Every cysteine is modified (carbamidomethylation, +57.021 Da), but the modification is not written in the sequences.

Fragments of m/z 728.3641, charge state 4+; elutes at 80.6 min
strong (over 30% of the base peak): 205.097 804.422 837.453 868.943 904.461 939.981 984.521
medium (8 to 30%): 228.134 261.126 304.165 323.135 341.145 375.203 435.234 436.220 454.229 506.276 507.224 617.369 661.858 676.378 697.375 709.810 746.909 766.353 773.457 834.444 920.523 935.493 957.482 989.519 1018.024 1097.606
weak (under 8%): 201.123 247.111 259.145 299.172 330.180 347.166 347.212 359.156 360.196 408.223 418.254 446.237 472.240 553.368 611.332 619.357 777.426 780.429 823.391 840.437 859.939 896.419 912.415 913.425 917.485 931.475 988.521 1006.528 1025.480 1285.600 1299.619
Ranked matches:
#1 VMLM[Dioxidation]PEDKPETDLIM[Oxidation]IATGTGIAPYR: 0.65
#2 VM[Dioxidation]LMPEDKPETDLIM[Oxidation]IATGTGIAPYR: 0.20
Taxon: Ectocarpus siliculosus
Observed mass: 2909.427 Da
Peak assignments for the leading candidate: 330.180 (y6-NH3^2), 435.234 (y3), 506.276 (y4), 507.224 (b4), 619.357 (y5), 676.378 (y6), 709.810 (b12^2), 746.909 (y14^2), 766.353 (b13^2), 777.426 (y7), 804.422 (y15^2), 834.444 (y8), 896.419 (b15^2), 917.485 (y9-H2O), 935.493 (y9), 988.521 (y10-H2O), 989.519 (y10-NH3), 1006.528 (y10), 1285.600 (b11-H2O)

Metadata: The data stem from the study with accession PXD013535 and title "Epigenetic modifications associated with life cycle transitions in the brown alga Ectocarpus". Sample organism: Ectocarpus siliculosus. The study surveys histone post-translational modifications in the brown alga Ectocarpus by mass spectrometry of gel-purified histones. It combines this census with ChIP-seq and RNA-seq of sporophyte and gametophyte generations to relate histone marks to generation-biased gene expression. The deposited runs are identification runs. Sample details: strain: Ec32; material: histones from isolated nuclei; extract: acid-extracted histones, SDS-PAGE gel band, protease digest. Proteins were cut into peptides with trypsin. Acquisition: HCD on Q Exactive HF-X.